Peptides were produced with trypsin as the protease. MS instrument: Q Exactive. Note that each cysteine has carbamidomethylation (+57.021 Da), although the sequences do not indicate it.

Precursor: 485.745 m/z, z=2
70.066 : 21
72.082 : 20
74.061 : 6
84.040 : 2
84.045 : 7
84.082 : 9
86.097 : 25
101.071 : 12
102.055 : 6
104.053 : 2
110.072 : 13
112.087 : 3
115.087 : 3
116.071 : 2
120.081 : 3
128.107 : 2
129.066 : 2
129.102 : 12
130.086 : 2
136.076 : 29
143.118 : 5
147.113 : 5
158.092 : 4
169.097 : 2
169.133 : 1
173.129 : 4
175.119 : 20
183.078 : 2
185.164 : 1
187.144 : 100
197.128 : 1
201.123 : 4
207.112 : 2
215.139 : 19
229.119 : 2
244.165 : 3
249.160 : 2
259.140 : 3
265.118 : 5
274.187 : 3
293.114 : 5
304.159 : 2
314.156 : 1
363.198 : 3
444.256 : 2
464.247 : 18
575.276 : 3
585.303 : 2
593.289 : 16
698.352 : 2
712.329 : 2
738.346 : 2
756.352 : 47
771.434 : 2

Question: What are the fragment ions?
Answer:
a2: 187.144
y6: 756.352
immonium Y: 136.076
immonium L/I: 86.097
y1: 175.119
b2: 215.139
y4: 464.247
y5: 593.289
immonium E-H2O: 84.045
a1: 74.061
immonium E: 102.055
internal YE: 293.114
internal YE-CO: 265.118
y1-NH3: 158.092
immonium R-NH3: 112.087
y5-H2O: 575.276
y2-NH3: 259.140
y3: 363.198
y6-H2O: 738.346
b2-H2O: 197.128

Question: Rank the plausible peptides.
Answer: TLYETSTR
Estimated confidence: 0.99